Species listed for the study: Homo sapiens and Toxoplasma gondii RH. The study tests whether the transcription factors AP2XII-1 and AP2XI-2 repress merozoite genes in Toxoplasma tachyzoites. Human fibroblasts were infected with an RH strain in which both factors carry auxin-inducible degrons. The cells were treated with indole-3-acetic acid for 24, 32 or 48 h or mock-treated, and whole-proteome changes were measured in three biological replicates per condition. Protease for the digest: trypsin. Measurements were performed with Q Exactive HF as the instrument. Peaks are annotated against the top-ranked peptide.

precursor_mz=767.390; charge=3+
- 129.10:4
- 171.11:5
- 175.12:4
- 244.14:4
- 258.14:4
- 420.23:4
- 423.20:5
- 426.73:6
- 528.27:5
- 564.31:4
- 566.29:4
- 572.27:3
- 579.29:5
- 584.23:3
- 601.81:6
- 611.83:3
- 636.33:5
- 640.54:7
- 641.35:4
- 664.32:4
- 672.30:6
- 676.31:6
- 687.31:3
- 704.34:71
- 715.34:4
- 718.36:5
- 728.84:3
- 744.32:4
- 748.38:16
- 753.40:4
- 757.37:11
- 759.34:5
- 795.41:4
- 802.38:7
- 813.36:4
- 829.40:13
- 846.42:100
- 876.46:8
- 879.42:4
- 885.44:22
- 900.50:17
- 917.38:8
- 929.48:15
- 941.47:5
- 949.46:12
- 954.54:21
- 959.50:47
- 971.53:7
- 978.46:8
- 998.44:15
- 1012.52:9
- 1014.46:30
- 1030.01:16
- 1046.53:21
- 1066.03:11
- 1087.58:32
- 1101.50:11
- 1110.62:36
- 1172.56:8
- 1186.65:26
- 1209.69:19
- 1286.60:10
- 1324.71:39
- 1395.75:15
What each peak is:
mz,ion
420.23,y3
846.42,y7
959.50,y8
1087.58,y9
1186.65,y10
929.48,y16++
1030.01,y18++
171.11,b2
129.10,y1-H2O
941.47,y8-H2O
885.44,y15-NH3++
Suggested sequence: VAASNAQEDLDVKLPNSQC[Carbamidomethyl]IK
Probability: 0.90
Could also be: none close
Mods: carbamidomethylation on C19
Share of listed intensity explained: 34%
Bonds covered: 8 of 20
Protein's organism: Toxoplasma gondii
Measured neutral mass: 2299.148 Da
Order taken from the database: V1-A2, S4-N5, A6-D11, P15-Q18, C19-K21